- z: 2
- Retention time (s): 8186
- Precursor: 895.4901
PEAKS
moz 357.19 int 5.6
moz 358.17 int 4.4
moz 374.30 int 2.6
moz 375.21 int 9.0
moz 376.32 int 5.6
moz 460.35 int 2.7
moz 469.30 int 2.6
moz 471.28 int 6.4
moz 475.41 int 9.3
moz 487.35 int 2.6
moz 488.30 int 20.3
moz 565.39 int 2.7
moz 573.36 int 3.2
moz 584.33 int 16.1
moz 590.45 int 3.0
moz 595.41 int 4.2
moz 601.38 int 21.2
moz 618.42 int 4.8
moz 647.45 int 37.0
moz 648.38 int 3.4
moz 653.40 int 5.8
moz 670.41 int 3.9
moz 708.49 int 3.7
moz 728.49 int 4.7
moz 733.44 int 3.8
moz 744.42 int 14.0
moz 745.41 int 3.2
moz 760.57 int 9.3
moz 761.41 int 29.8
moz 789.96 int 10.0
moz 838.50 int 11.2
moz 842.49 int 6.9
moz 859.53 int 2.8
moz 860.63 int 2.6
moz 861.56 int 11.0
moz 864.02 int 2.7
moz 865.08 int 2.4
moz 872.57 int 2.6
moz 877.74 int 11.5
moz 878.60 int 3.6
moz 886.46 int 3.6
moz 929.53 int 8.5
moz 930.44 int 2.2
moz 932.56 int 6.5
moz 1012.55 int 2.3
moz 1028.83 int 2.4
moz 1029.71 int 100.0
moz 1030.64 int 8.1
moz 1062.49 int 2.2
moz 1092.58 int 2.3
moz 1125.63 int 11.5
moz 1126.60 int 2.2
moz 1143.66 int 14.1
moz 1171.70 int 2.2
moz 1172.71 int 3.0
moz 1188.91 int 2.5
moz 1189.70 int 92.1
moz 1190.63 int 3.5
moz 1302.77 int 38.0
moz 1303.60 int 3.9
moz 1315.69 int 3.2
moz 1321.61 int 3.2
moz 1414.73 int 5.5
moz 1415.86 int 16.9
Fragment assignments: y1 +K[+229.1629] 376.32, y2 +V 475.41, y3 +D 590.45, y4 +G 647.45, y5 +I 760.57, y6 +T 861.56, y7 +A 932.56, y8 +P 1029.71, y9 +C[+57.0215] 1189.70, y9++ 595.41, y10 +I 1302.77, y11 +L 1415.86, y11++ 708.49, y12++ +Y 789.96, y13++ +P 838.50, b3 +NPY 375.21, b4 +L 488.30, b5 +I 601.38, b6 +C[+57.0215] 761.41, b8 +PA 929.53, b10 +TI 1143.66, b12 +GD 1315.69, b13 +V 1414.73, y9-H2O 1171.70, b3-H2O 357.19, b4-NH3 471.28, b5-NH3 584.33, b6-NH3 744.42, b10-H2O 1125.63, a4 460.35, a6 733.44, y4 13C 648.38, b6-NH3 13C 745.41, b8 13C 930.44, y9 13C 1190.63, y10 13C 1303.60
Putative peptide: NPYLIC[+57.0215]PATIGDVK[+229.1629]
Match confidence: secure
Elemental formula: C78[13C]4H133N18[15N]O23S
Explained intensity: 84%
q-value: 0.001
Protein: Sex comb on midleg-like protein 2 (SCML2, Q9UQR0)
Residues the ladder does not order: none

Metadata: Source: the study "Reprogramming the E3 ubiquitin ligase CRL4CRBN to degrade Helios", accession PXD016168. Organism of origin: Homo sapiens. The sample: run type: fraction series; strain: Jurkat; material: cells; health: T-cell acute lymphoblastic leukemia cell line; time: 4 hours; tmt channels: vehicle (DMSO) x3, ALV1 1 µM, ALV2 1 µM; fraction: 22. The digest was prepared with trypsin. Run on Orbitrap Fusion Lumos, fragmented with CID. The fragment scans are low resolution (about ±0.5 m/z).